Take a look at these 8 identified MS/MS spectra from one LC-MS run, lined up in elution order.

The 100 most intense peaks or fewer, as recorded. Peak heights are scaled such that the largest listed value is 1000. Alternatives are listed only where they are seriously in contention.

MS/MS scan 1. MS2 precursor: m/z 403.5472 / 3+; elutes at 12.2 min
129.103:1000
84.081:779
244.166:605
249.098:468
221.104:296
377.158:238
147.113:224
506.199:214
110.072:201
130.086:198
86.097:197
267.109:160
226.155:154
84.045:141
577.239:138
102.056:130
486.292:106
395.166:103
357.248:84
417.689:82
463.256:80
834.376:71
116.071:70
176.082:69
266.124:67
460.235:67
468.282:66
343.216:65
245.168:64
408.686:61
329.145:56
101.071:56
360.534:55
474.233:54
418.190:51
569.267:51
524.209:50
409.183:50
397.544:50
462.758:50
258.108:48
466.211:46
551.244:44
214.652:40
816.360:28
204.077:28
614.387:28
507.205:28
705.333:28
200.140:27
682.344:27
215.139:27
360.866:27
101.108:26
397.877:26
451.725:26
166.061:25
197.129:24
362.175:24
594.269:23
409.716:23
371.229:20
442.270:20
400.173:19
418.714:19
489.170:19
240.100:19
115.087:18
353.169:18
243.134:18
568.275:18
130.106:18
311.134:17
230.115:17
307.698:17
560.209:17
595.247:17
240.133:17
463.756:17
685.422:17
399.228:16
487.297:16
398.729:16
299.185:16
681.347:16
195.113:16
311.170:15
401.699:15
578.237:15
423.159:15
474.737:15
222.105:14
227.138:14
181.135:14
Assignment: FLC(cam)SSKEIPK (very likely, 90%)
Neutral mass: 1207.620 Da
Identified fragments: y1 (147.11), y2 (244.17), y3 (357.25), y4 (486.29), y5 (614.39), y5²⁺ (307.70), b5 (595.25), b6²⁺ (362.18), y1-H2O (129.10), y1-NH3 (130.09), y2-H2O (226.16), y2-NH3 (227.14), y4-H2O (468.28), y5-NH3²⁺ (299.19), b5-H2O (577.24), b6-H2O (705.33), b6-H2O²⁺ (353.17), b7-H2O (834.38), b7-H2O²⁺ (417.69), b8-H2O²⁺ (474.23), parent-H2O³⁺ (397.54), int. KEI (371.23), Imm-E-H2O (84.05), Imm-K-NH3 (84.08), Imm-L/I (86.10), Imm-K (101.11), Imm-E (102.06), y1-H2O+i (130.11), y2+i (245.17), parent-H2O³⁺+i (397.88), b7-H2O²⁺+i (418.19), b8-H2O²⁺+i (474.74), y4+i (487.30), b5-H2O+i (578.24)

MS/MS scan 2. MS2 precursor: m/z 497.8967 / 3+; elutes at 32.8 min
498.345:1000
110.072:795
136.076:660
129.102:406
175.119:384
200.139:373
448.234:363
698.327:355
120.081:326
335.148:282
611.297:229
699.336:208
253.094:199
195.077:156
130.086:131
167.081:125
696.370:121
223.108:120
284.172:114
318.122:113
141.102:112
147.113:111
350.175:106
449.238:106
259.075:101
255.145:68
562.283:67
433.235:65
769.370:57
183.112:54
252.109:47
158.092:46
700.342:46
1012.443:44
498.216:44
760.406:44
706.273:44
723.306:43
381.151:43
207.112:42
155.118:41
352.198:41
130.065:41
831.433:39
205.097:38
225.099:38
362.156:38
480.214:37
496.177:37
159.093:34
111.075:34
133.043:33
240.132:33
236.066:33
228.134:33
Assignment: NIDHNEASYIC(cam)R (very likely, 90%)
Neutral mass: 1490.668 Da
Identified fragments: y1 (175.12), y2 (335.15), y3 (448.23), y4 (611.30), y5 (698.33), y6 (769.37), y8 (1012.44), b2 (228.13), b6 (723.31), b6²⁺ (362.16), y1-NH3 (158.09), y2-NH3 (318.12), b6-NH3 (706.27), a2 (200.14), int. DH-CO (225.10), int. HN (252.11), int. DH (253.09), int. HNE (381.15), int. DHNE (496.18), Imm-H (110.07), Imm-C(cam) (133.04), Imm-Y (136.08), Imm-H+i (111.08), y3+i (449.24), y5+i (699.34), y5+2i (700.34)

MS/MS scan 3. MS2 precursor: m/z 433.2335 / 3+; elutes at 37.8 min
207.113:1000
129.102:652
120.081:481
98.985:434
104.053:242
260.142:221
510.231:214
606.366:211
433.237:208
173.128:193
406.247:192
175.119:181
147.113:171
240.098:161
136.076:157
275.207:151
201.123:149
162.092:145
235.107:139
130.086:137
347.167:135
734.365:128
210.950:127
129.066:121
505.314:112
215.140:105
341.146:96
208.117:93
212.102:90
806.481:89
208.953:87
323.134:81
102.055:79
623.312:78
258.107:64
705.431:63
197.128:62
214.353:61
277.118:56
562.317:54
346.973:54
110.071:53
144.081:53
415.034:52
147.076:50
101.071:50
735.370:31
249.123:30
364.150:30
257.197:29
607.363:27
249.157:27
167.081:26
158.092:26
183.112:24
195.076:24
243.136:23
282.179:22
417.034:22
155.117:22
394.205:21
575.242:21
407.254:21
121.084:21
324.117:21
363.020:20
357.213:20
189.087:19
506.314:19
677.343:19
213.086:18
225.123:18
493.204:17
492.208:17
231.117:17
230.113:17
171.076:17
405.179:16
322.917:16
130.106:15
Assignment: SFEQTVTVMKK (near certain, 99%)
Neutral mass: 1296.679 Da
Identified fragments: y1 (147.11), y2 (275.21), y3 (406.25), y4 (505.31), y5 (606.37), y6 (705.43), y7 (806.48), b2 (235.11), b3 (364.15), b4 (492.21), y1-H2O (129.10), y1-NH3 (130.09), y2-H2O (257.20), b5-H2O (575.24), a2 (207.11), int. FEQ (405.18), Imm-Q (101.07), Imm-E (102.06), Imm-M (104.05), Imm-F (120.08), Imm-F+i (121.08), y1-H2O+i (130.11), a2+i (208.12), y3+i (407.25), y4+i (506.31)

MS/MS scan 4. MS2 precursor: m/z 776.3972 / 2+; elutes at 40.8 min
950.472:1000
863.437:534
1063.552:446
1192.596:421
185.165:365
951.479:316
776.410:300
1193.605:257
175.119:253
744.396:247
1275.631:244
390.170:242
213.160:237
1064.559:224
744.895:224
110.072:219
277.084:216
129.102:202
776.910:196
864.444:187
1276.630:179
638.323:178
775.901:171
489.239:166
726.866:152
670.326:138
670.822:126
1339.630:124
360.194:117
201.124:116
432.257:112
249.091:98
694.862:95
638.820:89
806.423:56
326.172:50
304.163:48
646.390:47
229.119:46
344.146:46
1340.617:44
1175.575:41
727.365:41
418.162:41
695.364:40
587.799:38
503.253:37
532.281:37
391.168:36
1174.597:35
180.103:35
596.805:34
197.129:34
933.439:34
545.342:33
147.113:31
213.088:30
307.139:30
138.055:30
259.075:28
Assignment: VLM(ox)ELSGC(cam)TLKER (near certain, 99%)
Neutral mass: 1550.780 Da
Identified fragments: y1 (175.12), y2 (304.16), y3 (432.26), y4 (545.34), y5 (646.39), y6 (806.42), y7 (863.44), y8 (950.47), y9 (1063.55), y9²⁺ (532.28), y10 (1192.60), y10²⁺ (596.81), y11 (1339.63), y11²⁺ (670.33), y12²⁺ (726.87), b2 (213.16), b3 (360.19), b4 (489.24), y8-NH3 (933.44), y10-H2O (1174.60), y10-NH3 (1175.58), y10-H2O²⁺ (587.80), y11-CH4SO (1275.63), y11-CH4SO²⁺ (638.32), y12-CH4SO²⁺ (694.86), a2 (185.17), parent-CH4SO²⁺ (744.40), int. LS (201.12), int. M(ox)E-CO (249.09), int. M(ox)E-H2O (259.08), int. M(ox)E (277.08), int. LM(ox)E (390.17), int. LM(ox)EL (503.25), y11-CH4SO²⁺+i (638.82), y11²⁺+i (670.82), y12-CH4SO²⁺+i (695.36), y12²⁺+i (727.37), parent-CH4SO²⁺+i (744.90), y7+i (864.44), y8+i (951.48), y9+i (1064.56), y10+i (1193.61), y11-CH4SO+i (1276.63)

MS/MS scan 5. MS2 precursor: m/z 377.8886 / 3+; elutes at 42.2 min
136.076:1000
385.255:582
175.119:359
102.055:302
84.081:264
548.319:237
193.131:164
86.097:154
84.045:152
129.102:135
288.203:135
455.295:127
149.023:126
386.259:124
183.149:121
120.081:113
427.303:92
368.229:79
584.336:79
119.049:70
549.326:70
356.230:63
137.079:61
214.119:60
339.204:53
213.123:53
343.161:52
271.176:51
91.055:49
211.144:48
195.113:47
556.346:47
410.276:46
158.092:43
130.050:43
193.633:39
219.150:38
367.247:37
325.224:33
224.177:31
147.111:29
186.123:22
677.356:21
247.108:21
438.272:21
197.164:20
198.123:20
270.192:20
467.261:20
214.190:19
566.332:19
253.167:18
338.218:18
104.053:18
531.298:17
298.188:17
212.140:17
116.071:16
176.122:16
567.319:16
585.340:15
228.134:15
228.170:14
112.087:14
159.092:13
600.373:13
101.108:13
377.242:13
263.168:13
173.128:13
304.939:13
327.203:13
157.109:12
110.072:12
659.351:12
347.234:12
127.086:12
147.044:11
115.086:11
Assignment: KINVEYPLR (near certain, 99%)
Neutral mass: 1130.644 Da
Identified fragments: y1 (175.12), y2 (288.20), y3 (385.26), y3²⁺ (193.13), y4 (548.32), y5 (677.36), b3 (356.23), b4 (455.30), b5 (584.34), y1-H2O (157.11), y1-NH3 (158.09), y2-H2O (270.19), y2-NH3 (271.18), y3-H2O (367.25), y3-NH3 (368.23), y4-NH3 (531.30), y5-H2O (659.35), b2-H2O (224.18), b3-H2O (338.22), b3-NH3 (339.20), b4-NH3 (438.27), b4-H2O²⁺ (219.15), b5-H2O (566.33), b5-NH3 (567.32), a1 (101.11), a2 (214.19), a4 (427.30), a5 (556.35), int. PL-CO (183.15), int. NV-CO (186.12), int. PL (211.14), int. NV (214.12), int. IN (228.13), int. INV (327.20), int. NVE (343.16), Imm-E-H2O (84.05), Imm-K-NH3 (84.08), Imm-L/I (86.10), Imm-E (102.06), Imm-R-NH3 (112.09), Imm-Y (136.08), Imm-Y+i (137.08), y1+i (176.12), y3²⁺+i (193.63), y3+i (386.26), y4+i (549.33), b5+i (585.34)

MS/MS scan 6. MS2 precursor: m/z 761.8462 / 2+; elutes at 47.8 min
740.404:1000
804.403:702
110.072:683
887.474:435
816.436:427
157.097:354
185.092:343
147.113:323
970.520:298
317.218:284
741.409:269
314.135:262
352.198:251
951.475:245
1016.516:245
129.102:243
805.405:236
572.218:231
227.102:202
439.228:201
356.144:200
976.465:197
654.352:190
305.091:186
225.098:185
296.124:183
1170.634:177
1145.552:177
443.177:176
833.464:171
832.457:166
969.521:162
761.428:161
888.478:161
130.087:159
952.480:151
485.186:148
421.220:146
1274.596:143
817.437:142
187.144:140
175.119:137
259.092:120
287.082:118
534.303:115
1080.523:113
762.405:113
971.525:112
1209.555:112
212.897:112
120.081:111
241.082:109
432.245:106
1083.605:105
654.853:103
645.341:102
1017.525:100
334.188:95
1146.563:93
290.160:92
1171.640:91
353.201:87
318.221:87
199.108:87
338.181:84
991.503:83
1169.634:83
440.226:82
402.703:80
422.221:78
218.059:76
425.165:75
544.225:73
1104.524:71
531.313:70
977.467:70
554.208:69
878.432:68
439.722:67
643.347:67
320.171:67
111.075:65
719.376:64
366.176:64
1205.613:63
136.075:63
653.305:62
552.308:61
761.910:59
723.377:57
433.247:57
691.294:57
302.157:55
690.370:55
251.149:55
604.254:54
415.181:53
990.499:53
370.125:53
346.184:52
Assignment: SPEEEFPSGM(ox)LQR (near certain, 99%)
Neutral mass: 1521.678 Da
Identified fragments: y1 (175.12), y7 (804.40), y7²⁺ (402.70), y8 (951.48), y9 (1080.52), y10 (1209.56), b2 (185.09), b3 (314.14), b4 (443.18), b5 (572.22), y7-CH4SO (740.40), y8-CH4SO (887.47), y9-CH4SO (1016.52), y10-CH4SO (1145.55), y11-CH4SO (1274.60), b3-H2O (296.12), b4-H2O (425.17), b5-H2O (554.21), a2 (157.10), a4 (415.18), a5 (544.23), int. PEE (356.14), int. PEEE (485.19), Imm-F (120.08), y7-CH4SO+i (741.41), y7+i (805.41), y8-CH4SO+i (888.48), y8+i (952.48), y9-CH4SO+i (1017.53), y10-CH4SO+i (1146.56)
Likely co-fragmented peptide: TLHSIHGMIVDGLK (2+, m/z 760.92): y1 (147.11), y3 (317.22), b3 (352.20), y4 (432.25), b4 (439.23), y5 (531.31), y8 (832.46), y9 (969.52), y11 (1169.63)

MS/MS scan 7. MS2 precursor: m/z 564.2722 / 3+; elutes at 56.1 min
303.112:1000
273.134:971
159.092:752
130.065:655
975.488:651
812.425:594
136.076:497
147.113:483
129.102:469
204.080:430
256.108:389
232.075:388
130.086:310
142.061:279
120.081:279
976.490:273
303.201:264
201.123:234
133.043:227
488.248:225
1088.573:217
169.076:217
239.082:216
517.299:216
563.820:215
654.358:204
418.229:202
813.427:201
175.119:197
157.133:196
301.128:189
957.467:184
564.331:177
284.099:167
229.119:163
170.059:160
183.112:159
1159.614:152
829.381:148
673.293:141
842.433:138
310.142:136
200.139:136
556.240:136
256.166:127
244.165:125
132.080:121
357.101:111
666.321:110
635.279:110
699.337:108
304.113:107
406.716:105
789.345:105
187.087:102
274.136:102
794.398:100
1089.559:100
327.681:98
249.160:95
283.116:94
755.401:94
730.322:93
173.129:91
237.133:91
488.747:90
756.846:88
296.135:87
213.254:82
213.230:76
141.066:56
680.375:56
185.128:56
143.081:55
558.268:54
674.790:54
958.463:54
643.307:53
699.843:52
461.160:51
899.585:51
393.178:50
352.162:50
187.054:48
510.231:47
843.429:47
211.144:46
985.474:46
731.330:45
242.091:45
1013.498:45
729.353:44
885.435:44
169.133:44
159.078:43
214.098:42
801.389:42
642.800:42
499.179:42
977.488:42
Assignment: NWC(cam)AALYGTHVDGVK (near certain, 99%)
Neutral mass: 1689.795 Da
Identified fragments: y1 (147.11), y3 (303.20), y4 (418.23), y5 (517.30), y6 (654.36), y6²⁺ (327.68), y7 (755.40), y8 (812.43), y8²⁺ (406.72), y9 (975.49), y9²⁺ (488.25), y10 (1088.57), y11 (1159.61), b2 (301.13), b3 (461.16), y1-H2O (129.10), y1-NH3 (130.09), b2-H2O (283.12), b2-NH3 (284.10), a2 (273.13), parent-H2O³⁺ (558.27), int. GT-H2O (141.07), int. AA (143.08), int. AL-CO (157.13), int. GT (159.08), int. AL (185.13), int. C(cam)A-CO (204.08), int. C(cam)A (232.08), int. HV (237.13), int. AAL (256.17), int. GTH (296.14), int. C(cam)AA (303.11), int. HVD (352.16), Imm-C(cam) (133.04), Imm-Y (136.08), Imm-W (159.09), a2+i (274.14), int. C(cam)AA+i (304.11), y9²⁺+i (488.75), y8+i (813.43), y9+i (976.49), y9+2i (977.49)

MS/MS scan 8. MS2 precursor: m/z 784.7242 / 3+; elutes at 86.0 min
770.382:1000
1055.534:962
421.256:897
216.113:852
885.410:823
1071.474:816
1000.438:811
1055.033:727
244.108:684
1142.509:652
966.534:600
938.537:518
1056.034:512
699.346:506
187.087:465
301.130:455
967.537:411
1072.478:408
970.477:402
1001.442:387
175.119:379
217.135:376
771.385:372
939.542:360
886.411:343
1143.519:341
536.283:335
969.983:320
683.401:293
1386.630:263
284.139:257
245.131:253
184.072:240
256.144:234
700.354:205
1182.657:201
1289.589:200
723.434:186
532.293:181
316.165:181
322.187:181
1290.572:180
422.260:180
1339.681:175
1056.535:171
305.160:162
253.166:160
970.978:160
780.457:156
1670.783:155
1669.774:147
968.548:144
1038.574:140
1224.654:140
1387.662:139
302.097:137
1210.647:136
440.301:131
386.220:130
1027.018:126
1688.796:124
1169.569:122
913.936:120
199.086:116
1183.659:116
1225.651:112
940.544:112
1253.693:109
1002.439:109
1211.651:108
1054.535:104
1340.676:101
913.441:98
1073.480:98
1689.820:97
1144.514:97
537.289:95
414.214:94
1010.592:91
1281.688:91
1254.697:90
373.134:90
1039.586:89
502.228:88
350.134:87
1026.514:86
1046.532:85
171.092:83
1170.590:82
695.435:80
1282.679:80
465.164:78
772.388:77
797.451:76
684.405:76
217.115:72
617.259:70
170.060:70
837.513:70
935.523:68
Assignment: GWGIIRPWPFAADDAYDVFR (near certain, 99%)
Neutral mass: 2351.151 Da
Identified fragments: y1 (175.12), y2 (322.19), y3 (421.26), y4 (536.28), y5 (699.35), y6 (770.38), y7 (885.41), y8 (1000.44), y9 (1071.47), y10 (1142.51), y11 (1289.59), y12 (1386.63), y14 (1669.77), y15²⁺ (913.44), y16²⁺ (969.98), y17²⁺ (1026.51), y18²⁺ (1055.03), b2 (244.11), b3 (301.13), b4 (414.21), b6 (683.40), b7 (780.46), b8 (966.53), b9²⁺ (532.29), b10 (1210.65), b11 (1281.69), y2-NH3 (305.16), a2 (216.11), a4 (386.22), a8 (938.54), a10 (1182.66), a11 (1253.69), int. PF-CO (217.14), int. PF (245.13), int. PW-CO (256.14), int. PW (284.14), int. ADD (302.10), int. PFA (316.17), int. DAY (350.13), int. AADD (373.13), int. GIIR (440.30), int. DDAY (465.16), int. PFAAD (502.23), int. PFAADD (617.26), a2+i (217.12), y3+i (422.26), y4+i (537.29), b6+i (684.41), y5+i (700.35), y6+i (771.39), y6+2i (772.39), y7+i (886.41), y15²⁺+i (913.94), a8+i (939.54), a8+2i (940.54), b8+i (967.54), b8+2i (968.55), y16²⁺+i (970.48), y16²⁺+2i (970.98), y8+i (1001.44), y8+2i (1002.44), y17²⁺+i (1027.02), y18²⁺+i (1055.53), y18²⁺+2i (1056.03), y18²⁺+3i (1056.54), y9+i (1072.48), y9+2i (1073.48), y10+i (1143.52), y10+2i (1144.51), a10+i (1183.66), b10+i (1211.65), a11+i (1254.70), y14+i (1670.78)

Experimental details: This sample is of Dreissena polymorpha origin. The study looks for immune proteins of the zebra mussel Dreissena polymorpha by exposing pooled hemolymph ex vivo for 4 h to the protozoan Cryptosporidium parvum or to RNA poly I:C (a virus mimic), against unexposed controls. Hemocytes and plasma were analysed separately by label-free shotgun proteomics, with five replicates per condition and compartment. Hemolymph centrifuged into hemocytes (Tri-reagent extraction) and plasma (acetone precipitation); short SDS-PAGE migration, single band, trypsin digestion; nanoLC C18 90 min gradient, Q Exactive HF data-dependent Top20, spectral counting. Digestion protease: trypsin. Spectra from Q Exactive HF.